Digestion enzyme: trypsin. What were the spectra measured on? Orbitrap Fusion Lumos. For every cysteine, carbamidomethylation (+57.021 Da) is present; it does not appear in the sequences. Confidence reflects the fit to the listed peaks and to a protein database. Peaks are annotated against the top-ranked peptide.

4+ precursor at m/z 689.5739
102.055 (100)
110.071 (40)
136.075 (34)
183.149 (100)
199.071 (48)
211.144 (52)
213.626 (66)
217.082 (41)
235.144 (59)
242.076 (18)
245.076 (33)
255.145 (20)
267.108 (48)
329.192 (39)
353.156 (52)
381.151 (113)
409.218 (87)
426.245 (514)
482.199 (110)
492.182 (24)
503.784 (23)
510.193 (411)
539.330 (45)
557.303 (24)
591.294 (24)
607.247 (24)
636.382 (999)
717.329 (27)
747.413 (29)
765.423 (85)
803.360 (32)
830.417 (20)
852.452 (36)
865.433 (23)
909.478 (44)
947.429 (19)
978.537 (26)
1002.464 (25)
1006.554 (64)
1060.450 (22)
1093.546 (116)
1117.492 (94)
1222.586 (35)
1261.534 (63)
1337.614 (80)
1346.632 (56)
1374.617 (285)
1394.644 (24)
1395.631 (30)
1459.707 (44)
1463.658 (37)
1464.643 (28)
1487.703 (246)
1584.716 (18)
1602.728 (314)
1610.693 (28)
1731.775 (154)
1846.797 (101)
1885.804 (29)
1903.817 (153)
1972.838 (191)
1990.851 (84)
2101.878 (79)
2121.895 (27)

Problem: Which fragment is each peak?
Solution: 329.192 = y3; 426.245 = y4; 213.626 = y4 2+; 539.330 = y5; 636.382 = y6; 765.423 = y7; 852.452 = y8; 909.478 = y9; 381.151 = b4; 510.193 = b5; 607.247 = b6; 947.429 = b9; 1261.534 = b12; 1374.617 = b13; 1487.703 = b14; 1602.728 = b15; 1731.775 = b16; 1846.797 = b17; 1903.817 = b18; 1990.851 = b19; 1060.450 = b20 2+; 255.145 = y2-NH3; 409.218 = y4-NH3; 747.413 = y7-H2O; 492.182 = b5-H2O; 1584.716 = b15-H2O; 1885.804 = b18-H2O; 1972.838 = b19-H2O; 2101.878 = b20-H2O; 353.156 = a4; 482.199 = a5; 1346.632 = a13; 1459.707 = a14; 183.149 = internal PL-CO; 199.071 = internal SE-H2O; 211.144 = internal PL; 217.082 = internal SE; 245.076 = internal DE; 267.108 = internal EH; 102.055 = imm E; 110.071 = imm H

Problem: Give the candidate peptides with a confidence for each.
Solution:
1. GGEHEPPSRPCGLLDEDGSEPLPGPR (prob. 99%)